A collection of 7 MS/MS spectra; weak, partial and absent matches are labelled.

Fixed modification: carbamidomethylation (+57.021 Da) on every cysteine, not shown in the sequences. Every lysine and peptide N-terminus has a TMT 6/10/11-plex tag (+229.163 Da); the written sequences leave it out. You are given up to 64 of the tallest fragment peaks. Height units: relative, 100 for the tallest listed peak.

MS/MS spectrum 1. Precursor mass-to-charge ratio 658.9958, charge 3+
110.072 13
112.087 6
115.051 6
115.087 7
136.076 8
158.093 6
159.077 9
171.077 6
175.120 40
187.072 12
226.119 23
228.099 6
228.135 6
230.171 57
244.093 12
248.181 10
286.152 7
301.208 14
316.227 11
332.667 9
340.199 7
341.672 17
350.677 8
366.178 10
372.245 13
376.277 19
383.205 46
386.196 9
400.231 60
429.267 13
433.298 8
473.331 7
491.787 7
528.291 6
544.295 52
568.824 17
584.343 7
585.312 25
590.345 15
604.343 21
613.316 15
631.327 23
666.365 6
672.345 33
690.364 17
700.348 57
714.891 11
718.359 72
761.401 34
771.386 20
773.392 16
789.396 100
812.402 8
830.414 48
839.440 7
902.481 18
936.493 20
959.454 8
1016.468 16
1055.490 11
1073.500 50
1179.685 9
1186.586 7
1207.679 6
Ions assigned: imm(R-NH3) (112.087); internal GG (115.051); y1-NH3 (158.093); internal SA (159.077); y1 (175.120); internal GQ[Deamidated] (187.072); internal QP (226.119); internal LGG (228.135); cleaved tag (230.171); internal AGN[Deamidated] (244.093); y2-NH3 (286.152); b1 (301.208); b2 (372.245); y3-NH3 (383.205); y3 (400.231); b3 (429.267); y4 (528.291); b4 (544.295); y5 (585.312); b5-H2O (613.316); b5 (631.327); y6 (672.345); a6 (690.364); b6-H2O (700.348); b6 (718.359); a7 (761.401); b7-H2O (771.386); y7 (773.392); b7 (789.396); y8-H2O (812.402); y8 (830.414); b8 (902.481); y9 (959.454); y11-H2O (1055.490); y11 (1073.500); y12 (1186.586)
Ranking:
1) AAGN[Deamidated]SSALGGQ[Deamidated]GTSGQPQR (99%)
Molecular formula: C76[13C]4H132N25[15N]O32
Bonds covered: 16 of 18
Protein match: Bone morphogenetic protein 1 (Bmp1, P98063)
Protein positions: 93-111

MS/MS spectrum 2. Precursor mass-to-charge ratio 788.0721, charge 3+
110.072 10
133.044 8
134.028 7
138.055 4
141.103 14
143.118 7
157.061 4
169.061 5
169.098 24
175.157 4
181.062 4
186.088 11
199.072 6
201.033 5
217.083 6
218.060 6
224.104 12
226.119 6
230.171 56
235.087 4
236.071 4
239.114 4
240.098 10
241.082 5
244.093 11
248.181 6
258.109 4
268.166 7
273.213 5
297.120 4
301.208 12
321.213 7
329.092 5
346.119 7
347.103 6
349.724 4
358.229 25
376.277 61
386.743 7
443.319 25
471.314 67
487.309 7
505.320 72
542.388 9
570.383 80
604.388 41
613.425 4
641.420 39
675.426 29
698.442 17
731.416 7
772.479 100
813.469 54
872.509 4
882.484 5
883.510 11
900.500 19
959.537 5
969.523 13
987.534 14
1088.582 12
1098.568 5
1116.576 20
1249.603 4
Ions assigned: imm(C(cam)) (133.044); internal PA-CO (141.103); internal PA (169.098); internal GQ (186.088); internal SE-H2O (199.072); internal SE (217.083); internal CG (218.060); cleaved tag (230.171); internal AGN[Deamidated] (244.093); internal QQ[Deamidated] (258.109); internal PAV (268.166); a1 (273.213); b1 (301.208); internal ECG-H2O (329.092); internal CGQ (346.119); internal ECG (347.103); b2 (358.229); y1 (376.277); y5++ (386.743); a3 (443.319); b3 (471.314); y2-H2O (487.309); y2 (505.320); a4 (542.388); b4 (570.383); y3 (604.388); a5 (613.425); b5 (641.420); y4 (675.426); b6 (698.442); y5 (772.479); b7 (813.469); a8 (872.509); b8-H2O (882.484); y6-H2O (883.510); b8 (900.500); a9 (959.537); b9-H2O (969.523); b9 (987.534); a10 (1088.582); b10-H2O (1098.568); b10 (1116.576)
Ranking:
1) AGIVAGN[Deamidated]SSECGQQ[Deamidated]PAVEK (80%)
2) AGIVAGN[Deamidated]SSECGQ[Deamidated]QPAVEK (10%)
Protein match: Xylosyl- and glucuronyltransferase LARGE1 (Large1, Q9Z1M7)
Protein positions: 116-134

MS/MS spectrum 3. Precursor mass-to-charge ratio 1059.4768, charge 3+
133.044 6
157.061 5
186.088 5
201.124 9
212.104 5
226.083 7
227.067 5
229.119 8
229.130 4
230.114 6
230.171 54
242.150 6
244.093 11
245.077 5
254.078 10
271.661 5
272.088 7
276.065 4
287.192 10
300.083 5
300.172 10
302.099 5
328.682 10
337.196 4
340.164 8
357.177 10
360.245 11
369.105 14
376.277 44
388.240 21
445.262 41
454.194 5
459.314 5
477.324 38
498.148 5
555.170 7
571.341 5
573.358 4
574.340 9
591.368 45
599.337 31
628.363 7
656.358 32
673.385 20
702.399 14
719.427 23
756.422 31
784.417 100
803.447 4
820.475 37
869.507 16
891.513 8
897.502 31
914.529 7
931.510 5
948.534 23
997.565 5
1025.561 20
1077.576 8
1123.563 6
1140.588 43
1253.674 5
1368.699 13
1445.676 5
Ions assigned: imm(C(cam)) (133.044); internal GQ (186.088); internal DL-CO (201.124); internal GPG (212.104); internal DE-H2O (227.067); internal DL (229.119); internal TQ (230.114); cleaved tag (230.171); internal QL (242.150); internal QD (244.093); internal DE (245.077); internal DC (276.065); b1 (287.192); internal DEG (302.099); internal PGGQ (340.164); internal LQD (357.177); a2 (360.245); y1 (376.277); b2 (388.240); b3 (445.262); y2-H2O (459.314); y2 (477.324); a5 (571.341); y3-H2O (573.358); y3-NH3 (574.340); y3 (591.368); b5 (599.337); a6 (628.363); b6 (656.358); y4-NH3 (702.399); y4 (719.427); a7 (756.422); b7 (784.417); y5-NH3 (803.447); y5 (820.475); a8 (869.507); y6 (891.513); b8 (897.502); y7-NH3 (931.510); y7 (948.534); a9 (997.565); b9 (1025.561); y8 (1077.576); b10-NH3 (1123.563); b10 (1140.588); b11 (1253.674); b12 (1368.699)
Ranking:
1) GTGPGGQLQDLDCSSS[Phospho]DDEGATQNTK (35%)
2) GTGPGGQLQDLDCSS[Phospho]SDDEGATQNTK (35%)
3) GTGPGGQLQDLDCS[Phospho]SSDDEGATQNTK (30%)
Positional isomers that this scan does not fully resolve.
Protein match: Signal recognition particle receptor subunit alpha (Srpra, Q9DBG7)
Protein positions: 282-307

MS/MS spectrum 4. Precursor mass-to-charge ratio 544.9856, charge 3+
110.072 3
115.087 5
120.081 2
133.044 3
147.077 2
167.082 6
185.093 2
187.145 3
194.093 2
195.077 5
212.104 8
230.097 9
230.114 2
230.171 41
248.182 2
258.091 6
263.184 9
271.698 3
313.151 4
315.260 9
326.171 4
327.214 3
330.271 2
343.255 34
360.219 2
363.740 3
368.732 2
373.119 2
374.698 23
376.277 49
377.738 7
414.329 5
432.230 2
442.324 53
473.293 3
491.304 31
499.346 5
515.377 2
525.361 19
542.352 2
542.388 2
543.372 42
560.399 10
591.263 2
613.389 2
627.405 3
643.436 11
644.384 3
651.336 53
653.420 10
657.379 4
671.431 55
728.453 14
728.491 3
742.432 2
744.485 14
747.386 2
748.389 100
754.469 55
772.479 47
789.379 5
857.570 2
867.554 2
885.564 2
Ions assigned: imm(C(cam)) (133.044); internal TQ-H2O (212.104); internal PC-CO (230.097); internal TQ (230.114); cleaved tag (230.171); internal PC (258.091); a1 (315.260); y3++ (326.171); b1 (343.255); internal PCN[Deamidated] (373.119); y4++ (374.698); y1 (376.277); a2 (414.329); b2 (442.324); y2-H2O (473.293); y2 (491.304); a3 (515.377); b3-H2O (525.361); b3 (543.372); a4 (643.436); y3 (651.336); b4-H2O (653.420); b4 (671.431); a5 (744.485); y4 (748.389); b5-H2O (754.469); b5 (772.479); a6 (857.570); b6-H2O (867.554); b6 (885.564)
Ranking:
1) LVTQTIPCN[Deamidated]K (99%)
Molecular formula: C66[13C]8H127N15[15N]2O21S
Bonds covered: 9 of 9
Protein match: ADP-ribosyl cyclase/cyclic ADP-ribose hydrolase 1 (Cd38, P56528)
Protein positions: 116-125

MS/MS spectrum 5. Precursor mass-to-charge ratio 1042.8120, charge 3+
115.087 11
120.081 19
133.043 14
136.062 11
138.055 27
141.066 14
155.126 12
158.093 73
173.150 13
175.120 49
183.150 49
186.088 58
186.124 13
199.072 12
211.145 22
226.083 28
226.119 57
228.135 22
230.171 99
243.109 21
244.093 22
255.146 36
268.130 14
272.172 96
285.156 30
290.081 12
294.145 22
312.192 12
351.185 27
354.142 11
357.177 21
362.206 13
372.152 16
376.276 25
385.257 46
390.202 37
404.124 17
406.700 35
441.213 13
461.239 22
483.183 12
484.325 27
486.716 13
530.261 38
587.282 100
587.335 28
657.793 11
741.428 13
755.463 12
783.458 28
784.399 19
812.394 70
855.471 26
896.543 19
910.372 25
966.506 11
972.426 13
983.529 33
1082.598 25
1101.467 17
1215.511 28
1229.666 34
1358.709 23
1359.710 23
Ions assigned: imm(F) (120.081); imm(C(cam)) (133.043); y1-NH3 (158.093); y1 (175.120); internal LP-CO (183.150); internal LP (211.145); internal EN-H2O (226.083); internal PQ (226.119); internal NL (228.135); cleaved tag (230.171); internal QN (243.109); internal EN (244.093); y2-NH3 (255.146); y2 (272.172); internal CE (290.081); internal NQE-H2O (354.142); internal ENL (357.177); a1 (362.206); internal NQE (372.152); y3 (385.257); b1 (390.202); internal CEN (404.124); b2 (461.239); y4 (484.325); b3-H3PO4 (530.261); b4-H3PO4 (587.282); y6 (741.428); b6-H3PO4 (812.394); y7 (855.471); b6 (910.372); y8-NH3 (966.506); b7-H3PO4 (972.426); y8 (983.529); y9 (1082.598); b8-H3PO4 (1101.467); b9-H3PO4 (1215.511); y10 (1229.666); y11 (1358.709); y11 isotope (1359.710)
Ranking:
1) CAS[Phospho]GPQCENVENLEFVQNQEVLPR (99%)
Molecular formula: C125[13C]4H206N36[15N]O47PS2
Bonds covered: 13 of 23
Protein match: Protein transport protein Sec16A (Sec16a, E9QAT4)
Protein positions: 465-488

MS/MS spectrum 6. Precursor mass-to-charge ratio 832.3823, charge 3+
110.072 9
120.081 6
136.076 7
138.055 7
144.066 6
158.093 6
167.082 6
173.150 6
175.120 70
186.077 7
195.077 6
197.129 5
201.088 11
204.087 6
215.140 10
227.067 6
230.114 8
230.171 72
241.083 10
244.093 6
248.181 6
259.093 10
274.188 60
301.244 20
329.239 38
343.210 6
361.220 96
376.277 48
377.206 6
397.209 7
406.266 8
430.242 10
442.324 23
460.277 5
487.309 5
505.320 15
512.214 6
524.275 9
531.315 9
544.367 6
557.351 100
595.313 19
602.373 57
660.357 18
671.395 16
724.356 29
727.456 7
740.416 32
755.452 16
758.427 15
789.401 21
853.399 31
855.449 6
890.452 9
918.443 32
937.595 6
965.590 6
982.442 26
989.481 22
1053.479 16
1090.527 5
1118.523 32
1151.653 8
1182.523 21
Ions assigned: imm(F) (120.081); cleaved tag (230.171); y1 (376.277); b1 (377.206); b2-CH4SO (460.277); y2-H2O (487.309); y2 (505.320); b2 (524.275); b3-CH4SO (531.315); b3 (595.313); y3 (602.373); b4-CH4SO (660.357); y4-H3PO4 (671.395); b4 (724.356); y5-H3PO4 (758.427); b5-CH4SO (789.401); b5 (853.399); b6-CH4SO (918.443); b6 (982.442); b7-CH4SO (989.481); b7 (1053.479); b8-CH4SO (1118.523); b8 (1182.523)
Ranking:
1) M[Oxidation]FAEEEAELTQDSS[Phospho]PEK (90%)
2) M[Oxidation]FAEEEAELTQDS[Phospho]SPEK (5%)
Positional isomers that this scan does not fully resolve.
Molecular formula: C97[13C]8H166N21[15N]2O42PS
Bonds covered: 11 of 16
Protein match: Nucleotide exchange factor SIL1 (Sil1, Q9EPK6)
Protein positions: 348-364

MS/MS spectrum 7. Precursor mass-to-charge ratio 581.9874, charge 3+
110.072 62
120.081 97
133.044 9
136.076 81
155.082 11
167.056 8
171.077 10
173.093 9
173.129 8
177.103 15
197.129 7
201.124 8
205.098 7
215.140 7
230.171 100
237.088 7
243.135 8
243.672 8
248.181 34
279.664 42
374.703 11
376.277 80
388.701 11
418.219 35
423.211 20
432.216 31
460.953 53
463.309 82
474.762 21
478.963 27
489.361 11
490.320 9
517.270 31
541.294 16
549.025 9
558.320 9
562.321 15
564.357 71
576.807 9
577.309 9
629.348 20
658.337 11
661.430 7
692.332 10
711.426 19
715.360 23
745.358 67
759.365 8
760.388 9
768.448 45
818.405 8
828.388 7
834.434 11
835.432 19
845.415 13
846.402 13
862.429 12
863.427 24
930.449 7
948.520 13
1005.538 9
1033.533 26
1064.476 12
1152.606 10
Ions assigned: imm(F) (120.081); internal SL-CO (173.129); internal GF-CO (177.103); internal SL (201.124); internal GF (205.098); cleaved tag (230.171); b3++ (279.664); y1 (376.277); b5++ (388.701); b6-H2O++ (423.211); b6++ (432.216); y2 (463.309); b8++ (517.270); b3-NH3 (541.294); b3 (558.320); y3 (564.357); y4 (711.426); b5-NH3 (759.365); y5 (768.448); a6 (835.432); b6-H2O (845.415); b6-NH3 (846.402); b6 (863.427); a8 (1005.538); b8 (1033.533)
Ranking:
1) RGN[Deamidated]MSSLGFTSK (99%)
Molecular formula: C69[13C]8H128N18[15N]2O23S
Bonds covered: 8 of 11
Protein match: ATP-binding cassette sub-family A member 2 (Abca2, P41234)
Protein positions: 430-441

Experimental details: Sample: Mus musculus. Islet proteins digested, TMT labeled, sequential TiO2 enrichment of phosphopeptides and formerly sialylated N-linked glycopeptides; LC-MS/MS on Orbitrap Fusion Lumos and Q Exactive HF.